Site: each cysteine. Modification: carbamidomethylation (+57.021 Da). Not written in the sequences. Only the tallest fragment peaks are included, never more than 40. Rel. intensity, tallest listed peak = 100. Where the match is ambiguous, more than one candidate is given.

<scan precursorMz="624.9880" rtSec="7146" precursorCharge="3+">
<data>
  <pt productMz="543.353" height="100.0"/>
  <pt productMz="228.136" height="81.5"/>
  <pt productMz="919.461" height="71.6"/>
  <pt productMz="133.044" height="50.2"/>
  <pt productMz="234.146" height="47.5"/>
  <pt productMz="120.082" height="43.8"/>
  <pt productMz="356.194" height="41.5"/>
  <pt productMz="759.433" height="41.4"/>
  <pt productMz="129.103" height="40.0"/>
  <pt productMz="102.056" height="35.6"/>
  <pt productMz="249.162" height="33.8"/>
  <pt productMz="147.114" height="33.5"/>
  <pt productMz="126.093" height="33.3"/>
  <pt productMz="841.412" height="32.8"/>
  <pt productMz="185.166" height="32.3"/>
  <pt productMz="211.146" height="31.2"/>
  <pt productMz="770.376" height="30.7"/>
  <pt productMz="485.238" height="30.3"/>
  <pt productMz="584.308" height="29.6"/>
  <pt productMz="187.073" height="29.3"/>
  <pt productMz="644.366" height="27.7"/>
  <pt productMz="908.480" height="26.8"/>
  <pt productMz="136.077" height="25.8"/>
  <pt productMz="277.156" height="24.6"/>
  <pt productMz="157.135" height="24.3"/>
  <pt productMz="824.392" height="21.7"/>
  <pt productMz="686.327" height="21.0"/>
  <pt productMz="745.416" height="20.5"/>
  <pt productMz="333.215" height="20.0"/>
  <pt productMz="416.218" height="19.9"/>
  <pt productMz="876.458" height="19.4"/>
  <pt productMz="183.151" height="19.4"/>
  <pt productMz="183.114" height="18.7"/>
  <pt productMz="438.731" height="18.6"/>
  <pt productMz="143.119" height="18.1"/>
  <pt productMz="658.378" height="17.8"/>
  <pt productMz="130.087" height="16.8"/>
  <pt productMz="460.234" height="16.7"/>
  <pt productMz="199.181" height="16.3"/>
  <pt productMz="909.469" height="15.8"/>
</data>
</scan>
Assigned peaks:
- y1, 147.114
- y2, 234.146
- y3, 333.215
- y5, 543.353
- y6, 658.378
- y7, 759.433
- y8, 919.461
- y8^2, 460.234
- b3, 356.194
- b4, 485.238
- b5, 584.308
- b7, 770.376
- b8, 841.412
- y1-H2O, 129.103
- y1-NH3, 130.087
- internal PL-CO, 183.151
- internal GE, 187.073
- internal PL, 211.146
- Imm-E, 102.056
- Imm-C(cam), 133.044
Candidate: [Acetyl]-NAKEVGEAICTDPLVSK [very strong, 99%]
Modifications: acetylation on the N-terminus
Formula: C79H133N21O29S
Calculated mass: 1871.9299 Da
Error: +6.6 ppm
Bond coverage: 12 of 16
Protein's organism: Homo sapiens

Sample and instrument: The biological source of the sample is Homo sapiens. Sample details: method: Q Exactive, LC-MS/MS. Proteolysis was carried out with trypsin. Fragmentation: HCD.